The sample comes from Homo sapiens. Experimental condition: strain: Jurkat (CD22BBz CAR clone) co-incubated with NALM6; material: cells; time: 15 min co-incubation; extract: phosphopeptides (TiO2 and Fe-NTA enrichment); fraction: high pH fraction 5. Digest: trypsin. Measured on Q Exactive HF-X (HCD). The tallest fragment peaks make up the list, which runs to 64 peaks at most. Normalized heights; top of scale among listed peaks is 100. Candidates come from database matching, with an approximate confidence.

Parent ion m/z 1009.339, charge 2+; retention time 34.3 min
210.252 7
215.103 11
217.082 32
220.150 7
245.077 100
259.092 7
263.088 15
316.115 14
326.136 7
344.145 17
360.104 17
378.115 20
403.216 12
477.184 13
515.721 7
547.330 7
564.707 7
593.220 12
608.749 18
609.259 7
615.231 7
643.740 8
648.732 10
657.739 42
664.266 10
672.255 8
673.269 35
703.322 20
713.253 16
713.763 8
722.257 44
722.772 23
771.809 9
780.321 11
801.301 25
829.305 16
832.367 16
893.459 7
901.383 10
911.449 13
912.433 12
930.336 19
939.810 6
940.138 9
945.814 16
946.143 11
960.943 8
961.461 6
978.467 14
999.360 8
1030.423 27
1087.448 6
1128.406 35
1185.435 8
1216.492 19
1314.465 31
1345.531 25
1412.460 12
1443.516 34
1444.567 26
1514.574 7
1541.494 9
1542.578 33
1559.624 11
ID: R(+6)GGGS(ph)GGGEES(ph)EGEEVDED
Confidence: confident
Alternatives: -
Modified residues: a heavy SILAC label on R1, phosphorylation on S5 and phosphorylation on S11
Elemental formula: C63[13C]6H108N22O44P2
Calculated monoisotopic mass: 2016.6566 Da
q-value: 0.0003
Protein's organism: Homo sapiens
Residues whose order the peaks leave open: R1-G2, G3-G7, S11-E14, E18-D19
Peak assignments: 215.103 = int. VD, 220.150 = b2+, 245.077 = y2-H2O+, 259.092 = int. EE, 263.088 = y2+, 316.115 = int. GEE, 326.136 = int. EVD-H2O, 344.145 = int. EVD, 360.104 = y3-H2O+, 378.115 = y3+, 403.216 = b5-H3PO4+, 477.184 = y4+, 564.707 = b12-H3PO4++, 593.220 = b13-H3PO4++, 615.231 = b7+, 657.739 = b14-H3PO4++, 672.255 = b8+, 703.322 = b9-H3PO4+, 722.257 = b15-H3PO4++, 801.301 = b9+, 829.305 = b17-H3PO4++, 832.367 = b10-H3PO4+, 930.336 = b10+, 999.360 = b11-H3PO4+, 1128.406 = b12-H3PO4+, 1185.435 = b13-H3PO4+, 1314.465 = b14-H3PO4+, 1412.460 = b14+, 1443.516 = b15-H3PO4+, 1541.494 = b15+, 1542.578 = b16-H3PO4+